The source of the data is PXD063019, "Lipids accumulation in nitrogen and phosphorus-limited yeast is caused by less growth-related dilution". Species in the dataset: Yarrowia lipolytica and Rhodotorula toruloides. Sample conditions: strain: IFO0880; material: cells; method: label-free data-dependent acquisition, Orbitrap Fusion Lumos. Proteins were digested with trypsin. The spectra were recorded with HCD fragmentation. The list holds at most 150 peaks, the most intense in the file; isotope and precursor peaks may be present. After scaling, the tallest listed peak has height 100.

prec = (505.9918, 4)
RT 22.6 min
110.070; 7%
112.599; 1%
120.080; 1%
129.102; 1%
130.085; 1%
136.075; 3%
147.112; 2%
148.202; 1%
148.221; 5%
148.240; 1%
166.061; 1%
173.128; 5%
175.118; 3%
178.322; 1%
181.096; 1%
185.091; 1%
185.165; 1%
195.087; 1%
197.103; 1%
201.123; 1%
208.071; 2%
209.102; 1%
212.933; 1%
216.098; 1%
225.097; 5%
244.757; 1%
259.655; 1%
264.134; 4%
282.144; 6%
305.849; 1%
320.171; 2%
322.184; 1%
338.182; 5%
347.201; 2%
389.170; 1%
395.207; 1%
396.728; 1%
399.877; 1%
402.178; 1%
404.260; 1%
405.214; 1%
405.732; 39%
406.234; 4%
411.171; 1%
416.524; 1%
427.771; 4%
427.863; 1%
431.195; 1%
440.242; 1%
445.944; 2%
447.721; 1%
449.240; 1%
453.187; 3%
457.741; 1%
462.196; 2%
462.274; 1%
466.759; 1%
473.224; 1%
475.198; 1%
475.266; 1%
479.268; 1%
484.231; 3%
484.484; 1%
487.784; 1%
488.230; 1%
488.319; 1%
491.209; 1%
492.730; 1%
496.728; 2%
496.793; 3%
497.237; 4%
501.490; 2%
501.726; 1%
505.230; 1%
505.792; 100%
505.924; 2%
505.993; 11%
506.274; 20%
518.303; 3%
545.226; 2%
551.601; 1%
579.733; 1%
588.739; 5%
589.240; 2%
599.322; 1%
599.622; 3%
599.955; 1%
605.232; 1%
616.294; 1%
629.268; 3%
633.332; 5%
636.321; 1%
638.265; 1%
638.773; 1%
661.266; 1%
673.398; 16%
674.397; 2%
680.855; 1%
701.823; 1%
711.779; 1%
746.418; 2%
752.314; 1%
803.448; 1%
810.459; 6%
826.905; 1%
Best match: SHGSYEYHQSVIDNTRK
Certainty: very strong
Runners-up: none found
Molecular formula: C86H129N27O30 | Monoisotopic mass: 2019.9399 Da | Error: -0.9 ppm | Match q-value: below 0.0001 | Measured neutral mass: 2019.938 Da | Peptide ends: one end was not made by the enzyme | Order taken from the database: G3-S4, Y5-E6, H8-Q9, T15-R16
Fragment matches:
110.070 → immonium H
129.102 → y1-H2O
130.085 → y1-NH3
136.075 → immonium Y
147.112 → y1
197.103 → a2
225.097 → b2
259.655 → y4^2
399.877 → y10^3
404.260 → y3
466.759 → y8^2
484.231 → y16^4
484.484 → y16^4 iso1
501.490 → precursor-H2O^4
501.726 → precursor-NH3^4
505.993 → precursor^4
518.303 → y4
545.226 → b9^2
551.601 → y13^3
579.733 → b10-H2O^2
588.739 → b10^2
589.240 → b10^2 iso1
599.322 → y10^2
599.622 → y15^3
599.955 → y15^3 iso1
616.294 → y5-NH3
629.268 → b11-H2O^2
633.332 → y5
638.265 → b11^2
661.266 → b6
680.855 → y11^2
746.418 → y6
752.314 → b13^2
826.905 → y13^2